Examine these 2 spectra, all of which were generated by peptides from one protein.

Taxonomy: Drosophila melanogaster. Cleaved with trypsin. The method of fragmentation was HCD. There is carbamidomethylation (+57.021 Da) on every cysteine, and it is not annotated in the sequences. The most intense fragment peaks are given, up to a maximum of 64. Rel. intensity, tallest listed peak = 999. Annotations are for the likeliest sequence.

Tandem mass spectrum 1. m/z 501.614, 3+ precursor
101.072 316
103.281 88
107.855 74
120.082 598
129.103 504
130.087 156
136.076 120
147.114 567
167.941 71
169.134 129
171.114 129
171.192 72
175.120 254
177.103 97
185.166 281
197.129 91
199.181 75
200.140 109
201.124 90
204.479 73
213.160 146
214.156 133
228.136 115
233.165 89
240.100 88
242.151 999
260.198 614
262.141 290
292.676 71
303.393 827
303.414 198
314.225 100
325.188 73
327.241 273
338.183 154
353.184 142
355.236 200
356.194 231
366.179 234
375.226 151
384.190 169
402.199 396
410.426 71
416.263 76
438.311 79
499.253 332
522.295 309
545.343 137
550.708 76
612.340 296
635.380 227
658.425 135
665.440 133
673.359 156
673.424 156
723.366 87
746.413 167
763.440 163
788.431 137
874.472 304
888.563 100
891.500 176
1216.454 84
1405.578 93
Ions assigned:
y1+ +K 147.114
y2+ +D 262.141
y3+ +L 375.226
y4+ +F 522.295
y5+ +L 635.380
y6+ +Q 763.440
y7+ +Q 891.500
b2+ +KA 200.140
b4+ +SD 402.199
b5+ +P 499.253
b6+ +I 612.340
y1-H2O+ 129.103
y1-NH3+ 130.087
y6-NH3+ 746.413
y7-NH3+ 874.472
b4-H2O+ 384.190
b7-NH3+ 723.366
immonium Q 101.072
immonium F 120.082
Sequences that fit:
#1 KASDPIQQLFLDK, probability 99%

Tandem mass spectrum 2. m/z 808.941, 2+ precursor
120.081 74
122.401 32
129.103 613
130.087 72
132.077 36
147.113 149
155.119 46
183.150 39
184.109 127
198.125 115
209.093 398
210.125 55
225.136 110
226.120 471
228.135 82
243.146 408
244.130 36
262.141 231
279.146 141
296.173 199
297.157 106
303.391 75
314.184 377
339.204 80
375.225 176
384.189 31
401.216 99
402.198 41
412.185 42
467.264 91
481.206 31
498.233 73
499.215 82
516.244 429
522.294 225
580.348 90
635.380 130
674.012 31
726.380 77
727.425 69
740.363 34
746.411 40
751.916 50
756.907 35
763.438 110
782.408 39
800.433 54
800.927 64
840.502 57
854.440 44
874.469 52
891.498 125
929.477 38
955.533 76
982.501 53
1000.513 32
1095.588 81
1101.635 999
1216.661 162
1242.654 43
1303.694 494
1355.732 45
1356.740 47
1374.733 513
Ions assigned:
y1+ +K 147.113
y2+ +D 262.141
y3+ +L 375.225
y4+ +F 522.294
y5+ +L 635.380
y6+ +Q 763.438
y7+ +Q 891.498
y9+ +PI 1101.635
y10+ +D 1216.661
y11+ +S 1303.694
y12+ +A 1374.733
y13++ +K 751.916
b2+ +NK 243.146
b3+ +A 314.184
b4+ +S 401.216
b5+ +D 516.244
b7+ +PI 726.380
b8+ +Q 854.440
b9+ +Q 982.501
b10+ +L 1095.588
b11+ +F 1242.654
b12+ +L 1355.732
y1-H2O+ 129.103
y1-NH3+ 130.087
y2-H2O+ 244.130
y6-NH3+ 746.411
y7-NH3+ 874.469
b2-H2O+ 225.136
b2-NH3+ 226.120
b3-H2O+ 296.173
b3-NH3+ 297.157
b4-NH3+ 384.189
b5-H2O+ 498.233
b5-NH3+ 499.215
p-NH3++ 800.433
int(PIQ) 339.204
int(KASD) 402.198
int(PIQQ) 467.264
int(PIQQL) 580.348
immonium F 120.081
b12+ 13C 1356.740
Sequences that fit:
#1 NKASDPIQQLFLDK, probability 99%

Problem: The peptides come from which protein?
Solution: ATP synthase-coupling factor 6, mitochondrial (ATPsynCF6, Q24407).

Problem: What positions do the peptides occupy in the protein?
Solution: NKASDPIQQLFLDK (29-42), KASDPIQQLFLDK (30-42).

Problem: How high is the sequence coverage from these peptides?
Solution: Out of 106 residues, 14; that is 13%.